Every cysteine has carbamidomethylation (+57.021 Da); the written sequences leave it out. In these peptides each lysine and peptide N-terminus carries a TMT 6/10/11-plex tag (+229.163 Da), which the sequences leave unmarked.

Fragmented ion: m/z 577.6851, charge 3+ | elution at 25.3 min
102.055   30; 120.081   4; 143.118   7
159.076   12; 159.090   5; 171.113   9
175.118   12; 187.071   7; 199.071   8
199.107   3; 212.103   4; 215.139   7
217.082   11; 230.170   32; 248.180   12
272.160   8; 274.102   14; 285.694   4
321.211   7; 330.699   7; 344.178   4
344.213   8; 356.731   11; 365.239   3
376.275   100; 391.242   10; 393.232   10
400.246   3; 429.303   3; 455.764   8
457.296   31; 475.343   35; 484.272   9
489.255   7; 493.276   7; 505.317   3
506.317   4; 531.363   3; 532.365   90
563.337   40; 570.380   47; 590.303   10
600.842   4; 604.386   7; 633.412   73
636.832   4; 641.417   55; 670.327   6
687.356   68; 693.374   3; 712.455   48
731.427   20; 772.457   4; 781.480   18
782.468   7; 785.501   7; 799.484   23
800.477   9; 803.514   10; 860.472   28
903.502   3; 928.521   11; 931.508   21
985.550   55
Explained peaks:
376.28: y1
532.37: y3
633.41: y4
985.55: b8
641.42: b4
712.46: b5
570.38: b3
475.34: y2
230.17: whole tag
457.30: b2
102.06: imm E
799.48: b6
781.48: b6-H2O
274.10: SEG internal
159.08: AS internal
928.52: b7
217.08: SE internal
803.51: y6
171.11: GL internal
199.07: SE-H2O internal
344.21: b1
272.16: GLT internal
785.50: y6-H2O
187.07: EG internal
143.12: GL-CO internal
215.14: LT internal
429.30: a2
365.24: y5-NH3++
First choice: NLIAASEGLTGVK
Match confidence: 99%
Alternative assignments: none found
Modified residues: only the fixed ones | Chemical formula: C71[13C]8H137N17[15N]2O23 | Calculated monoisotopic mass: 1730.0344 Da | Precursor error: -0.5 ppm | Intensity explained: 67% | Precursor neutral mass: 1730.033 Da | Residues the ladder does not order: none
Probably co-isolated: YLGPAEAIPTWQR (3+), giving y1 175.12, y3 489.26, b2 506.32, b3 563.34, y4 590.30, y5 687.36, b5 731.43, b6 860.47, b7 931.51

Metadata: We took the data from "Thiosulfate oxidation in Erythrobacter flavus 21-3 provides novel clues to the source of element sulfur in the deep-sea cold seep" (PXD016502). In terms of species, the sample is from Qipengyuania flava. Sample conditions: strain: 21-3; genome: CP032228; material: cells; genotype: wild type; medium: 2216E marine broth in artificial seawater. The digest was prepared with trypsin. Acquisition: HCD on Q Exactive Plus.